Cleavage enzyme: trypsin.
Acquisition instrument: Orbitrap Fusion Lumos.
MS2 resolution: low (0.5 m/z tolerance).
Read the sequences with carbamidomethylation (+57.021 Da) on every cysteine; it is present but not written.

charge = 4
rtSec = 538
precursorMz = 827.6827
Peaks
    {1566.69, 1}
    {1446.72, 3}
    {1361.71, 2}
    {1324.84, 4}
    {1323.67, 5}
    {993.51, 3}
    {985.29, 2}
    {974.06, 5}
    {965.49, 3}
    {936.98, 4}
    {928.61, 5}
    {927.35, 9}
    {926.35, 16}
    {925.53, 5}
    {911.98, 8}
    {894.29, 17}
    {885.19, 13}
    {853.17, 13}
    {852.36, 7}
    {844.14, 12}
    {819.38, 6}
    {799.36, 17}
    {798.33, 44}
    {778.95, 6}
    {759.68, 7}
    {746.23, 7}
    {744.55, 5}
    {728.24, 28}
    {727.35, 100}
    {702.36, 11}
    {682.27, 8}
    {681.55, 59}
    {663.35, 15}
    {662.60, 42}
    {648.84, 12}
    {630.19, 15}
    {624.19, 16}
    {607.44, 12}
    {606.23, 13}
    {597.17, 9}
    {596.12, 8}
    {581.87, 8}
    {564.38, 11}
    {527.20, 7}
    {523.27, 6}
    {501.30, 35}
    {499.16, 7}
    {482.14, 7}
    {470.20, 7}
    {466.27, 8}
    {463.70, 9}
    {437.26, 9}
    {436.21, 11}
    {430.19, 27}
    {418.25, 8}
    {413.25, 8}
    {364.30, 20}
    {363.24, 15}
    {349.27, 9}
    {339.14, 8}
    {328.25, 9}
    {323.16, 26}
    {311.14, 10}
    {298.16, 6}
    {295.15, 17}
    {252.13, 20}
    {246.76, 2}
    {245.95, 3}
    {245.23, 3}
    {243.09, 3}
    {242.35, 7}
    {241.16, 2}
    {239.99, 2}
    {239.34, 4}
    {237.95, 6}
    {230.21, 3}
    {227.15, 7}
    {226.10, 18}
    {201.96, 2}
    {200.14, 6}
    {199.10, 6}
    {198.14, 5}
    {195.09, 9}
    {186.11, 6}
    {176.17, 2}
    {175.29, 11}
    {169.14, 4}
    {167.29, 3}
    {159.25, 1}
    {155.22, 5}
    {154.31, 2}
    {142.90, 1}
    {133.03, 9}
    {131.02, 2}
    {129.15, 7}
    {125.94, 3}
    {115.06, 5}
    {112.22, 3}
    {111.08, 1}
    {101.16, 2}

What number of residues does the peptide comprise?
It contains 33 residues.

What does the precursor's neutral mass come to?
In daltons, 3306.702, from (m/z − 1.00728) × 4.

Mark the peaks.
727.35,y7
681.55,y14^2
798.33,y8
662.60,b13^2
501.30,y5 or b5
728.24,y7 iso1
430.19,y4
894.29,b18^2
799.36,y8 iso1
926.35,y9
630.19,y6
885.19,b18-H2O^2
175.29,y1
463.70,y9^2
927.35,y9 iso1
413.25,y4-NH3
1323.67,b13
1324.84,b13 iso1
167.29,y3^2
1361.71,y14

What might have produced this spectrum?
KVGSEKPGTTLPQPPPATCPPGALQAPEAPASR
ID confidence: confident, 98%

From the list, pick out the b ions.
b13 and b18.

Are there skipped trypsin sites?
missed=1; after K1.

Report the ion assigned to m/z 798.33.
m/z 798.33, ion y8, the last 8 residues (APEAPASR), charge 1+.

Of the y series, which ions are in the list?
y1, y3, y4, y6, y7, y8, y9 and y14.